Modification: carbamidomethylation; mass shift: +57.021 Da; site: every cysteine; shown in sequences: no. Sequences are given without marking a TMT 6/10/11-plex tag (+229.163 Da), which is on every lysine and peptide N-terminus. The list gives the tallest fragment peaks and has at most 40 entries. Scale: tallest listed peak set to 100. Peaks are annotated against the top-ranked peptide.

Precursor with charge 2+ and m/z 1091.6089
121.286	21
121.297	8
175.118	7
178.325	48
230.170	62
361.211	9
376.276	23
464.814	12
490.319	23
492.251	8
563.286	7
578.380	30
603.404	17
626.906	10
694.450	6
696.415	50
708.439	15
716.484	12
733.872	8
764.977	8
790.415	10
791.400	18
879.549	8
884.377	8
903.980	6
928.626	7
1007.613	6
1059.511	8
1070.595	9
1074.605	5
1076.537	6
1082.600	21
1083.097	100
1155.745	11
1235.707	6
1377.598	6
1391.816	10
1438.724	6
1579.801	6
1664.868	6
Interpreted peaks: 376.276 -> y1 +K; 490.319 -> y2 +N; 603.404 -> y3 +L; 716.484 -> y4 +L; 879.549 -> y5 +Y; 1007.613 -> y6 +Q; 1235.707 -> y8 +EV; 1391.816 -> y9 +R; 696.415 -> y9 2+; 361.211 -> b1 +M; 492.251 -> b2 +M; 563.286 -> b3 +A; 791.400 -> b5 +LD; 1076.537 -> b7 +RE; 733.872 -> b10 2+ +VQY; 1579.801 -> b11 +L; 790.415 -> b11 2+; 903.980 -> b13 2+ +LN; 1059.511 -> b7-NH3; 1082.600 -> parent-H2O 2+; 1083.097 -> parent-NH3 2+; 230.170 -> tag ion
Call: MMALDREVQYLLNK
Confidence: confident
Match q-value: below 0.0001
Source protein: Hypoxia up-regulated protein 1 (HYOU1, Q9Y4L1)
Organism: Homo sapiens

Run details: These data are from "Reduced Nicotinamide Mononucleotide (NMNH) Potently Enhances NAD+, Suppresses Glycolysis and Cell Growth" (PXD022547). Sample: Homo sapiens. The sample: material: cultured cells. The enzyme used for digestion was trypsin. Recorded with HCD fragmentation (instrument: Orbitrap Fusion Lumos).